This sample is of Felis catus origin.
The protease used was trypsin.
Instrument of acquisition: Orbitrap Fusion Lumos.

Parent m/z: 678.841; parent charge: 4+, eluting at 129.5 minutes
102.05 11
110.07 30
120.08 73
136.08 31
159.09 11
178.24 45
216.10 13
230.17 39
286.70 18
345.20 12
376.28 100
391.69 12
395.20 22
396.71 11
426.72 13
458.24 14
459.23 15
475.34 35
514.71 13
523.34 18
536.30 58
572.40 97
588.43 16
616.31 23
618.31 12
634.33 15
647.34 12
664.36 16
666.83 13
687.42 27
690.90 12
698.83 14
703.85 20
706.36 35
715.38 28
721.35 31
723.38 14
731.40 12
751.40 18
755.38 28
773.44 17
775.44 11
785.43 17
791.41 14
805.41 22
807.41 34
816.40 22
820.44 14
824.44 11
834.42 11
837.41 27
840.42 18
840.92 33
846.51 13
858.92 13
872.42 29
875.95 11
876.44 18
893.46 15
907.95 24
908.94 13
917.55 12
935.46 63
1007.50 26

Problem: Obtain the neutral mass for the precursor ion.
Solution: Result 2711.335 Da; calc: (m/z − 1.00728) × 4.

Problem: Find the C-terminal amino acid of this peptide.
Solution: Lysine, symbol K.

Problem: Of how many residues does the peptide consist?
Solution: The peptide has 18 residues.

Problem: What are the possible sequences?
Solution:
#1 (+229.16)-DLYM(+15.99)VRDEELYAAFSQC(+57.02)K(+229.16) - confident

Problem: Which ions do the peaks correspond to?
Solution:
102.05,imm E
120.08,imm F
136.08,imm Y
230.17,whole tag
345.20,b1
376.28,y1
536.30,y2
647.34,y3-NH3
664.36,y3
698.83,b9 2+
751.40,y4
755.38,b10 2+
872.42,b12 2+
907.95,b13 2+

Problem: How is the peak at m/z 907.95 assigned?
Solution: The m/z 907.95 peak is b13 2+, meaning the first 13 residues (DLYMVRDEELYAA), charge 2+.

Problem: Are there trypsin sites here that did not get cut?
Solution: Yes: after R6 (1 in all).

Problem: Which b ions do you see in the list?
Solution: b1, b9, b10, b12 and b13.

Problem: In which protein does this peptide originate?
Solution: Amidohydrolase-related domain-containing protein (DPYS, A0ABI7YJM2), residues 166 to 183.